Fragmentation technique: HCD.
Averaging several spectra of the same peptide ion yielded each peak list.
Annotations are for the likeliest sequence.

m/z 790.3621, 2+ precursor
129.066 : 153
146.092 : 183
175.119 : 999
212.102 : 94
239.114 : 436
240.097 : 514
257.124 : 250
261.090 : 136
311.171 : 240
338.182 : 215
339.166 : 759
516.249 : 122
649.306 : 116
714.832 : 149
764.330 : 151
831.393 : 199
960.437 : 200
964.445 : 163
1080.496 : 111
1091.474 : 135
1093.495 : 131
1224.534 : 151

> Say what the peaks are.
129.066 = internal AG | 175.119 = y1 | 239.114 = b2-H2O | 240.097 = b2-NH3 | 257.124 = b2 | 261.090 = internal ME | 338.182 = b3-H2O | 339.166 = b3-NH3 | 649.306 = y5 | 764.330 = y6 | 964.445 = y8 | 1093.495 = y9 | 1224.534 = y10

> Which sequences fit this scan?
QQVMESLDQAGW(diox)R
Match confidence: 99%

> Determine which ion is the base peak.
m/z 175.119: y1, the last residue (R), charge 1+.

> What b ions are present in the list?
b2.

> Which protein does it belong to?
RNA polymerase-associated protein RapA (rapA, P60240), residues 944 to 956.

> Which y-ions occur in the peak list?
y1, y5, y6, y8, y9 and y10.